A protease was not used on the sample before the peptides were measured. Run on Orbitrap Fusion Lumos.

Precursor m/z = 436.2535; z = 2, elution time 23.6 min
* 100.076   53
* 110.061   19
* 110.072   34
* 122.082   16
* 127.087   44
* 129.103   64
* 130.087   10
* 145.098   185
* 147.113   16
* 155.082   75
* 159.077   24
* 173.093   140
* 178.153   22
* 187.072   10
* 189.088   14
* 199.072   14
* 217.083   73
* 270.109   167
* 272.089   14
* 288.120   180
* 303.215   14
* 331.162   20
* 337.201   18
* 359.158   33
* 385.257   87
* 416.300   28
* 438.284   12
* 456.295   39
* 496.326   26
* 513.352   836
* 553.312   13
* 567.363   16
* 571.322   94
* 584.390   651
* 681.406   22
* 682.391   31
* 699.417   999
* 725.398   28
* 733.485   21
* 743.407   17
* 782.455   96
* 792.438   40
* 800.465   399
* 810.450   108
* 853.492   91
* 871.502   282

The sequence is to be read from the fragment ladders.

A neutral mass of 870.492 Da follows from the precursor at m/z 436.2535 with charge 2+.

The y ions, taken from the C-terminus, build up from water plus a proton (19.018):
y1 147.113: +128.095 = K
y2 303.215: +156.102 = R
y3 416.300: +113.085 = L/I
y4 513.352: +97.052 = P
y5 584.390: +71.038 = A
y6 699.417: +115.027 = D
y7 800.465: +101.048 = T
The last y ion falls 71.03 short of MH+, which corresponds to A

The b-ion series, read from the N-terminus, with a start of 1.007 (one proton):
b2 173.093: +172.086 = a gap that fits A + T (order open)
b3 288.120: +115.027 = D
b4 359.158: +71.038 = A
b(n) 725.398: +366.240 = residues left unassigned
Difference between MH+ less water and the last b ion: 128.09 = K

The matched sequence, ATDAPLRK, has a theoretical mass of 870.492 Da. The mass differences alone cannot distinguish L from I.

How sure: secure, 99%
Interpreted peaks: y1 (147.113); y2 (303.215); y3 (416.300); y4 (513.352); y5 (584.390); y6 (699.417); y7 (800.465); b2 (173.093); b3 (288.120); b4 (359.158); b7 (725.398); y1-H2O (129.103); y1-NH3 (130.087); y4-NH3 (496.326); y5-NH3 (567.363); y6-H2O (681.406); y6-NH3 (682.391); y7-H2O (782.455); b2-H2O (155.082); b3-H2O (270.109); a2 (145.098); a4 (331.162); precursor (871.502); DA-CO internal (159.077); DA internal (187.072); TD-CO internal (189.088); TD-H2O internal (199.072); TD internal (217.083); APLR internal (438.284)